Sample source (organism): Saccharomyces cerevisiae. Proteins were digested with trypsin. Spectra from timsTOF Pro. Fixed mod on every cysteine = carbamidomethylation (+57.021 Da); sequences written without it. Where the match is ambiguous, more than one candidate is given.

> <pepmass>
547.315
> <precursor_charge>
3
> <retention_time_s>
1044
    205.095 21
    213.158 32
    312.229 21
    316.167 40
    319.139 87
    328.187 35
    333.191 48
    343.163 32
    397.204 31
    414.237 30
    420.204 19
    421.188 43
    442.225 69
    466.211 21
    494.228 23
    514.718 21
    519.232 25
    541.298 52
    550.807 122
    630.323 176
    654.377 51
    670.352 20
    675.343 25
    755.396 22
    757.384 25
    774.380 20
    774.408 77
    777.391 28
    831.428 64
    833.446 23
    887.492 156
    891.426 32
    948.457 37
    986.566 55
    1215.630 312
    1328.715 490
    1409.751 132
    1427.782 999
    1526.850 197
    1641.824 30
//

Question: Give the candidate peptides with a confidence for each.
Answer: LVVLDNVIVRDEQK [99%]

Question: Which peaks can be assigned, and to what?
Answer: 213.16 b2 | 312.23 b3 | 328.19 int VLD | 343.16 int LDN | 519.23 y4 | 550.81 y9 2+ | 654.38 b6 | 675.34 y5 | 757.38 y6-NH3 | 774.41 y6 | 887.49 y7 | 986.57 y8 | 1215.63 y10 | 1328.72 y11 | 1409.75 y12-H2O | 1427.78 y12 | 1526.85 y13